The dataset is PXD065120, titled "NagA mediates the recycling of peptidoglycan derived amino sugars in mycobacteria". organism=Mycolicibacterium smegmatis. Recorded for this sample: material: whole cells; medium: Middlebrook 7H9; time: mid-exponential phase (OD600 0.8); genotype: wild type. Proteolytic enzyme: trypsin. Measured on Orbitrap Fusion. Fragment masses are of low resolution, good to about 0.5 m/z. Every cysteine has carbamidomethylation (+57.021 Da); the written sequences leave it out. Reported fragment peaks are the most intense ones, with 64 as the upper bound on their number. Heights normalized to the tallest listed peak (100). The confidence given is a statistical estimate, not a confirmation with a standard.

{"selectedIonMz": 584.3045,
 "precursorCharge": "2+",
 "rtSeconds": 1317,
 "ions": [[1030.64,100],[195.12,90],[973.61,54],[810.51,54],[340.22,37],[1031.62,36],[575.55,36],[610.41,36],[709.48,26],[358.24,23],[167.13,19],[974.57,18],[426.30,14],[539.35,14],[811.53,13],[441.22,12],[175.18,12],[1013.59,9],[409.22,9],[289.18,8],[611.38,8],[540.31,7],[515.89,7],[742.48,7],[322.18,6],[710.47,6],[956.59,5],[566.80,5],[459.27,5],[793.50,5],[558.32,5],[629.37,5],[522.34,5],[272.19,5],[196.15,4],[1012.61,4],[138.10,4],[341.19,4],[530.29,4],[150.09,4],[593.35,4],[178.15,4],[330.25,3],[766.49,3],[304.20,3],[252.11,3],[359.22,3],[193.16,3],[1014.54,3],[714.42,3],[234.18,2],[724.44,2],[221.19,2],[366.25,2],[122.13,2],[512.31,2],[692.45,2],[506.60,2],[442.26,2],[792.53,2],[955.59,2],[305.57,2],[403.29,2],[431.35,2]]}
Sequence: HGYTVALHNR
Confidence: 99%
PTMs: none
Molecular formula: C51H78N18O14
Mass error: -0.0 ppm
Share of listed intensity explained: 90%
Cleavages seen: 9 of 9
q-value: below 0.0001
Protein match: 6-phosphogluconate dehydrogenase, decarboxylating (gnd, A0QYE7)
Species: Mycolicibacterium smegmatis
Fragment annotation: 167.13: a2, 175.18: y1, 195.12: b2, 272.19: y2-NH3, 289.18: y2, 330.25: a3, 340.22: b3-H2O, 358.24: b3, 359.22: b3 iso1, 409.22: y3-NH3, 426.30: y3, 431.35: a4, 441.22: b4-H2O, 459.27: b4, 515.89: y9^2+, 522.34: y4-NH3, 539.35: y4, 558.32: b5, 575.55: precursor-H2O^2+, 593.35: y5-NH3, 610.41: y5, 629.37: b6, 692.45: y6-NH3, 709.48: y6, 710.47: y6 iso1, 714.42: a7, 724.44: b7-H2O, 742.48: b7, 792.53: y7-H2O, 793.50: y7-NH3, 810.51: y7, 811.53: y7 iso1, 955.59: y8-H2O, 956.59: y8-NH3, 973.61: y8, 974.57: y8 iso1, 1012.61: y9-H2O, 1013.59: y9-NH3, 1014.54: y9-NH3 iso1, 1030.64: y9, 1031.62: y9 iso1